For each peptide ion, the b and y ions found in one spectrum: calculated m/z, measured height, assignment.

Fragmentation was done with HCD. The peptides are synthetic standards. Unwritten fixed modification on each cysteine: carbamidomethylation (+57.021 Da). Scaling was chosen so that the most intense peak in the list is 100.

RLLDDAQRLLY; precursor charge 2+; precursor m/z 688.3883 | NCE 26
182.0812 8 y1+
295.1652 4 y2+
383.2765 4 b3+
406.7167 4 b7++
484.7672 25 b8++
498.3035 100 b4+
541.3093 17 b9++
564.3504 5 y4+
597.8513 65 b10++
613.3304 96 b5+
763.4461 95 y6+
878.4730 84 y7+
993.5000 5 y8+
1219.6681 11 y10+

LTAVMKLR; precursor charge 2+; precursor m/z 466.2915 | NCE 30
175.1190 21 y1+
215.1390 24 b2+
274.1729 3 y4++
286.1761 6 b3+
288.2030 7 y2+
323.7071 16 y5++
359.2256 36 y6++
385.2445 3 b4+
409.7495 46 y7++
416.2980 17 y3+
547.3384 65 y4+
646.4069 44 y5+
717.4440 100 y6+
818.4917 40 y7+

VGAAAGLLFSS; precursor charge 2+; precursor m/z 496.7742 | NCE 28
106.0499 43 y1+
157.0972 17 b2+
193.0819 100 y2+
228.1343 18 b3+
299.1714 14 b4+
340.1503 24 y3+
370.2085 10 b5+
427.2299 7 b6+
540.3140 41 b7+
653.3981 65 b8+
800.4665 16 b9+

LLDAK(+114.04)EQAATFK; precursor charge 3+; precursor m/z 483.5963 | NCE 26
147.1128 9 y1+
227.1754 40 b2+
294.1812 14 y2+
328.1923 2 b5++
333.1845 2 y6++
342.2024 9 b3+
392.7136 2 b6++
395.2289 19 y3+
413.2395 3 b4+
456.7429 2 b7++
466.2660 27 y4+
492.2614 2 b8++
518.7747 40 y8++
537.3031 40 y5+
554.2933 32 y9++
611.8068 100 y10++
655.3774 3 b5+
665.3617 23 y6+
668.3488 52 y11++
784.4199 2 b6+
794.4043 37 y7+
912.4785 1 b7+
1036.5422 3 y8+
1107.5793 1 y9+

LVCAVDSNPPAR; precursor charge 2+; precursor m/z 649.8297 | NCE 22
175.1190 3 y1+
213.1598 17 b2+
343.2088 6 y3+
373.1904 23 b3+
440.2616 54 y4+
444.2275 22 b4+
543.2960 17 b5+
543.7535 100 y10++
554.3045 8 y5+
593.2877 7 y11++
641.3365 24 y6+
658.3229 6 b6+
745.3549 3 b7+
756.3635 43 y7+
855.4319 29 y8+
859.3978 12 b8+
926.4690 23 y9+
956.4506 2 b9+
1086.4996 28 y10+

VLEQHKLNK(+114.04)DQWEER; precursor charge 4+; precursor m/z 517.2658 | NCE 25
175.1190 6 y1+
213.1598 18 b2+
304.1616 18 y2+
310.1454 3 y4++
342.2024 1 b3+
374.1747 3 y5++
424.7531 1 b7++
433.2041 29 y3+
440.5737 3 b10+++
483.2599 15 b11+++
532.9341 6 y11+++
545.2864 9 b12+++
552.7571 3 y7++
575.6203 5 y12+++
588.3005 2 b13+++
609.7785 6 y8++
618.6345 65 y13+++
619.2834 49 y4+
631.3148 1 b14+++
656.3292 100 y14+++
660.3569 7 b10++
666.3206 8 y9++
724.3862 6 b11++
730.3680 7 y10++
747.3420 8 y5+
798.8975 12 y11++
817.4259 2 b12++
862.3690 5 y6+
862.9268 3 y12++
927.4481 1 y13++

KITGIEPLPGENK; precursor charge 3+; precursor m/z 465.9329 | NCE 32
147.1128 4 y1+
242.1863 2 b2+
261.1557 14 y2+
272.6399 29 y5++
321.6947 2 b6++
343.2340 3 b3+
370.2211 4 b7++
377.7083 2 y7++
390.1983 2 y3+
400.2554 7 b4+
447.2198 15 y4+
513.3395 23 b5+
544.2725 100 y5+
642.3821 68 b6+
657.3566 3 y6+
739.4349 7 b7+
754.4094 9 y7+
852.5189 3 b8+

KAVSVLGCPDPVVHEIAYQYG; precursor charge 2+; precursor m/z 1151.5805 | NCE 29
200.1394 5 b2+
239.1026 4 y2+
299.2078 24 b3+
367.1612 13 y3+
386.2398 14 b4+
485.3082 42 b5+
530.2245 9 y4+
598.3923 53 b6+
655.4138 21 b7+
714.3457 4 y6+
730.3900 23 b14++
794.9113 100 b15++
815.4444 64 b8+
851.4532 69 b16++
886.9718 96 b17++
912.4971 4 b9+
968.5035 55 b18++
980.4472 32 y8+
1027.5240 64 b10+
1032.5327 94 b19++
1079.5156 11 y9+
1114.0645 47 b20++
1223.6453 14 b12+
1275.6368 35 y11+
1322.7137 24 b13+
1459.7726 4 b14+
1487.7166 11 y13+